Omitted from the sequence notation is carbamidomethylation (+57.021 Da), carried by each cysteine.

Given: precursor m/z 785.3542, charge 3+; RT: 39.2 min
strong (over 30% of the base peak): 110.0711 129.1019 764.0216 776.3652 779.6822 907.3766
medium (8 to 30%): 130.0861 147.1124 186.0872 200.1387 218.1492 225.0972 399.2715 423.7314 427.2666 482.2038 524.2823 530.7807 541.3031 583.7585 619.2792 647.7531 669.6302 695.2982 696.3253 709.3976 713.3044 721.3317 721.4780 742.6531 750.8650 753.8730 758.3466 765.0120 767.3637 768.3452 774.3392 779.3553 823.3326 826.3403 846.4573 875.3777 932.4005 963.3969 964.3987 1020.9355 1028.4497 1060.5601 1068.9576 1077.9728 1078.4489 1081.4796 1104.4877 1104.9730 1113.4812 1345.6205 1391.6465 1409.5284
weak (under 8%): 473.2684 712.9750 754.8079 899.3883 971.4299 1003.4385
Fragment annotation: y_1 +K at 147.1124, y_2 +A at 218.1492, y_6 at 695.2982, y_7 +M at 826.3403, y_8 +H at 963.3969, y_8²⁺ at 482.2038, y_11²⁺ +SED at 647.7531, y_12 +D at 1409.5284, y_13²⁺ +V at 754.8079, y_14²⁺ +H at 823.3326, y_16²⁺ +PA at 907.3766, y_17²⁺ +N at 964.3987, y_18²⁺ +I at 1020.9355, y_19²⁺ +N at 1077.9728, y_20²⁺ +A at 1113.4812, y_20³⁺ at 742.6531, b_2 +KA at 200.1387, b_4 +NI at 427.2666, b_5 +N at 541.3031, b_7 +PA at 709.3976, b_8 +H at 846.4573, b_8²⁺ at 423.7314, b_9²⁺ +V at 473.2684, b_10 +D at 1060.5601, b_10²⁺ at 530.7807, b_13 +SED at 1391.6465, b_13²⁺ at 696.3253, b_19²⁺ at 1068.9576, b_20²⁺ +A at 1104.4877, y_1-H2O at 129.1019, y_1-NH3 at 130.0861, y_16-CH4SO²⁺ at 875.3777, y_17-CH4SO²⁺ at 932.4005, y_20-CH4SO²⁺ at 1081.4796, y_20-NH3²⁺ at 1104.9730, b_5-NH3 at 524.2823, a_4 at 399.2715, parent-CH4SO³⁺ at 764.0216, parent-H2O³⁺ at 779.3553, parent-NH3³⁺ at 779.6822, internal-AN at 186.0872, immonium H at 110.0711
Likeliest peptide: KANINPAHVDSEDHMESNM[Oxidation]AK (weak, 60%) or KANINPAHVDSEDHM[Oxidation]ESNMAK (very weak, 35%)
The peaks do not settle the modification site.
Source protein: Elongation factor Ts (tsf, A0A415MTS2)
Organism: Bacteroides intestinalis

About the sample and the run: Proteolytic enzyme: trypsin. Spectra were recorded on Orbitrap Exploris 480 using HCD fragmentation.